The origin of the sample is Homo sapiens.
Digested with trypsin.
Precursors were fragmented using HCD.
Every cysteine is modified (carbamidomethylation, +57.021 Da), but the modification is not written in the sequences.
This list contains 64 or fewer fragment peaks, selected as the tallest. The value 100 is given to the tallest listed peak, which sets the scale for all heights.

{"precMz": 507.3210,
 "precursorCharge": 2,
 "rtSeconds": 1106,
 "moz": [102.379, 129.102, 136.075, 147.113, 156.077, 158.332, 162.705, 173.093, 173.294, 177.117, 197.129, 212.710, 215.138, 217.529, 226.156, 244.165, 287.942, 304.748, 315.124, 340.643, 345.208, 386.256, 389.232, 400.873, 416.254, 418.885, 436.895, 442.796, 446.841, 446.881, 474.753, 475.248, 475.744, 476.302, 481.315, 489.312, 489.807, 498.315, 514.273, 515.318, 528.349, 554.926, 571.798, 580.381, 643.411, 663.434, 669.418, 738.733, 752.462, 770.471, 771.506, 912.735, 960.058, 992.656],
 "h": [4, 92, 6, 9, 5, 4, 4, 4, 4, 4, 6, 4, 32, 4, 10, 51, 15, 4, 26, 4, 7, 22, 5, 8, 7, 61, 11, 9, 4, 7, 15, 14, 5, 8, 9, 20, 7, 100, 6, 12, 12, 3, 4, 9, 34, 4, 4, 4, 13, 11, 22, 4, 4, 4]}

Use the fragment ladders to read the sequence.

From precursor m/z 507.3210 and charge 2+, the neutral mass comes to 1012.627 Da.

y ladder (C-terminus first), start = water + proton (19.018):
y1 147.113: +128.095 = K
y2 244.165: +97.052 = P
y3 345.208: +101.043 = T
y4 416.254: +71.046 = A
y5 515.318: +99.064 = V
y6 643.411: +128.093 = K
y7 771.506: +128.095 = K
Remaining mass between the last y ion and MH+: 242.13 = a gap consistent with E + L/I, or K + N

b series (read from the N-terminus; start 1.007, a proton):
b? 669.418: +668.411 = a stretch of undetermined residues
b? 770.471: +101.053 = T
MH+ minus water minus the last b ion: 225.15 = a gap consistent with K + P

Putting the steps together: {242.13}KKVATPK. This is not a full sequence.

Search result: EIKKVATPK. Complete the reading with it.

EI weighs 242.127, for the gap of 242.13.
The whole peptide comes to 1012.628 Da, against 1012.627 measured.

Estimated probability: 99%
Interpreted peaks: 147.113 y1 | 244.165 y2 | 345.208 y3 | 416.254 y4 | 515.318 y5 | 643.411 y6 | 771.506 y7 | 386.256 y7 2+ | 442.796 y8 2+ | 669.418 b6 | 770.471 b7 | 129.102 y1-H2O | 226.156 y2-H2O | 481.315 b4-H2O | 580.381 b5-H2O | 752.462 b7-H2O | 215.138 a2 | 498.315 precursor-H2O 2+ | 173.093 AT internal